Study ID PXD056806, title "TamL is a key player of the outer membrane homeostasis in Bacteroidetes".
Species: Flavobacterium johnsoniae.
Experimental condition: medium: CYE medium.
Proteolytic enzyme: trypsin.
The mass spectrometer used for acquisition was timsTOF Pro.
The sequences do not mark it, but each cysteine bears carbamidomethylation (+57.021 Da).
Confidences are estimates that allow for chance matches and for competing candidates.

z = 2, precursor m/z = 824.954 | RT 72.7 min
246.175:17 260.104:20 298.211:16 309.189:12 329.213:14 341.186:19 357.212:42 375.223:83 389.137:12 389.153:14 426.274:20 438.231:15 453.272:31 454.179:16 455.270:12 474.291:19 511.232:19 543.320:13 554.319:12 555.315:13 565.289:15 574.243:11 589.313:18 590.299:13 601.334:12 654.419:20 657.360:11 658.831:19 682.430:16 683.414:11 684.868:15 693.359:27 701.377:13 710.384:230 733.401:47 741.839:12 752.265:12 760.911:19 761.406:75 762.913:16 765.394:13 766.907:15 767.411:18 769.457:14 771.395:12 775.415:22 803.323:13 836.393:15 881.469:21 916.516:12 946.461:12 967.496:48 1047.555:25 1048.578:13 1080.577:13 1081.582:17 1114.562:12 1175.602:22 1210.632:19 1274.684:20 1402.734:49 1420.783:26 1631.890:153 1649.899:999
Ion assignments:
* 375.22 = y3
* 474.29 = y4
* 733.40 = y6
* 967.50 = y8
* 1080.58 = y9
* 710.38 = y12++
* 760.91 = y13++
* 769.46 = b7
* 916.52 = b8
* 1047.56 = b9
* 1175.60 = b10
* 1274.68 = b11
* 357.21 = y3-H2O
* 1402.73 = y12-NH3
* 701.38 = y12-H2O++
* 309.19 = b3-H2O
* 693.36 = b12-H2O++
* 453.27 = int PLEL
* 1081.58 = y9 iso1
Top candidate: KTPLELSFMQVEKV
Reliability: very high, 99%
Other possibilities: none found
Explained intensity: 28%; Backbone bonds with an ion: 9 of 13; From protein: Transcription termination/antitermination protein NusG (nusG, A0A1M5U8Q4); Order not fixed by the main ion series: P3-E5, E12-V14